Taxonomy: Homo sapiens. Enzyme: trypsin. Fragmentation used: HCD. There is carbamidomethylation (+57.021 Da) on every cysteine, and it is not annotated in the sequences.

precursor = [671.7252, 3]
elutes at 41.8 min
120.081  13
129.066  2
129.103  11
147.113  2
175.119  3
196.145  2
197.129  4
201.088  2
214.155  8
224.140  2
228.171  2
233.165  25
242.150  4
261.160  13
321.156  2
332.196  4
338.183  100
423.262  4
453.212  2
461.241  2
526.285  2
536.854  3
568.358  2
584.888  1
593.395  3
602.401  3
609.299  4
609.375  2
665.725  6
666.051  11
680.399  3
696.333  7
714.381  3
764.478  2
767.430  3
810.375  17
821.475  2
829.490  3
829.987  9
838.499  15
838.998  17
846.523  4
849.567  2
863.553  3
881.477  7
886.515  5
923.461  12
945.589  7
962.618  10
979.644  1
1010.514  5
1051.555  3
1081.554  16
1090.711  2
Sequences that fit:
* QIIGRPVVVKLNSGVDYR [0.99]
Mods: none; Elemental formula: C90H153N27O25; Calculated mass: 2012.1531 Da; Bonds covered: 12 of 17; Protein: U6 snRNA-associated Sm-like protein LSm6 (LSM6, P62312); Residues: 14-31; Taxon: Homo sapiens
Explained peaks: 338.183 y2, 810.375 y7, 838.998 b16^2 M+1, 838.499 b16^2, 923.461 y8, 666.051 p-NH3^3, 962.618 b9, 214.155 a2, 696.333 y6, 945.589 b9-NH3, 665.725 p-H2O^3, 886.515 y16^2, 846.523 b8-NH3, 609.299 y5, 242.150 b2, 197.129 int PV, 863.553 b8, 829.490 b16-H2O^2, 593.395 b11-H2O^2, 602.401 b11^2, 536.854 b10-H2O^2, 175.119 y1, 1051.555 y9, 568.358 b5, 321.156 y2-NH3, 224.140 b2-H2O, 1090.711 b10, 453.212 y3, 228.171 int VK, 526.285 y9^2, 764.478 b7